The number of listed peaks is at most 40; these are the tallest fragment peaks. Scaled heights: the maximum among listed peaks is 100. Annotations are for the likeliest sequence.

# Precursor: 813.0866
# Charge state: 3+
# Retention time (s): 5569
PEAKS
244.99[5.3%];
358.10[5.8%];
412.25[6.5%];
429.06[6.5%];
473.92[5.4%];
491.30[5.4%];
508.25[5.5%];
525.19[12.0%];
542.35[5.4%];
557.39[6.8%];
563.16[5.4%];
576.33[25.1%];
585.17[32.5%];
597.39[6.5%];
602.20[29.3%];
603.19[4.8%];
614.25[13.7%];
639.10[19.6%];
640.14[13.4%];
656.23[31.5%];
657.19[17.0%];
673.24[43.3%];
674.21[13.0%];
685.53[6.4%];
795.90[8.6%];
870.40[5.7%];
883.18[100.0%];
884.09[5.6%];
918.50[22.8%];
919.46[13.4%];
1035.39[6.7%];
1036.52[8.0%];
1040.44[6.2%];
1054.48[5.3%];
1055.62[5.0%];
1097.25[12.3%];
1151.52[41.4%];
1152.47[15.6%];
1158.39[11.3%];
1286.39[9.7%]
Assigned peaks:
883.18 y17(2+)
673.24 b6
1151.52 y11
585.17 b5-NH3 or y5-NH3
656.23 b6-NH3
602.20 y5 or b5
576.33 y11(2+)
918.50 y18(2+) or b18(2+)
657.19 b6-NH3 isotope
1152.47 y11 isotope
674.21 b6 isotope
1097.25 y21(2+)
1158.39 b11
1036.52 y10-H2O
870.40 y8
1054.48 y10
244.99 b2
Sequences that fit:
1. LMDNQAPTTSVKPPSGPNGAWLR	good, 90%
Calculated mass: 2436.2220 Da | Explained intensity: 69% | Cleavages seen: 6 of 22 | From protein: Membrane-bound lytic murein transglycosylase B (mltB, P41052) | Residues: 94-116 | Observed mass: 2436.238 Da | Order taken from the database: L1-M2, D3-A6, P7-V11, P14-S15, G16-R23

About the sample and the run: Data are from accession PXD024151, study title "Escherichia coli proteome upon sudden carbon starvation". The sample under study is from Escherichia coli. The study compares the proteome of Escherichia coli in exponential growth in LB with cells that were suddenly shifted to carbon-free M9 salts for 4 hours. Each condition has two biological replicates, analysed label-free. The sample: material: cells. Digested with trypsin. Fragmentation: CID; instrument: LTQ Orbitrap Elite. Fragment masses are of low resolution, good to about 0.5 m/z.